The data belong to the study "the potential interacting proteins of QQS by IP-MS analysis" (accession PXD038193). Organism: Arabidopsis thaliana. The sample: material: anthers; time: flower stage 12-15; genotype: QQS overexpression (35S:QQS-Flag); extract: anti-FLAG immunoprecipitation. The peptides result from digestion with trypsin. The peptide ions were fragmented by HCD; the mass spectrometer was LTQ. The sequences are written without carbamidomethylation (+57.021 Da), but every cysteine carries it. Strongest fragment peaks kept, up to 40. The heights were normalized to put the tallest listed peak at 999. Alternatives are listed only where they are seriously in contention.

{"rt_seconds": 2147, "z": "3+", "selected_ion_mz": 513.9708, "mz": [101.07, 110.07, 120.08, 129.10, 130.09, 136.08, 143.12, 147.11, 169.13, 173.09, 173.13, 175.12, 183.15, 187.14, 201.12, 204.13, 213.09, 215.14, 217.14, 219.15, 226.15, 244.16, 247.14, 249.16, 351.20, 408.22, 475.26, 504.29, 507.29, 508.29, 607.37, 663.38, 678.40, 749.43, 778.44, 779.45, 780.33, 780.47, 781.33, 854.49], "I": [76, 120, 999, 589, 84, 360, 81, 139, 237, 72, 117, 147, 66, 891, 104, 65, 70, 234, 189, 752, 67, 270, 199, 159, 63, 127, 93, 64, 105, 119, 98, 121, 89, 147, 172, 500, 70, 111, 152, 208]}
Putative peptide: TLETIKPISLEAPK (prob. 90%)
Modifications: none | Formula: C70H122N16O22 | Calculated monoisotopic mass: 1538.8920 Da | Share of listed intensity explained: 33% | Cleavages seen: 4 of 13 | Order not fixed by the main ion series: T1-L2, E3-K6, P7-A12
Fragment assignments: y1-18 (129.10), y1-17 (130.09), y1 (147.11), a2 (187.14), b2 (215.14), y2-18 (226.15), y2 (244.16), prec-17(3+) (508.29), y12(2+) (663.38), y8 (854.49)
Probable co-eluting peptide: FVTAVVGFGK/2 at m/z 512.80, with y2 (204.13), b2 (247.14), y3 (351.20), y4 (408.22), y5 (507.29), y8 (778.44)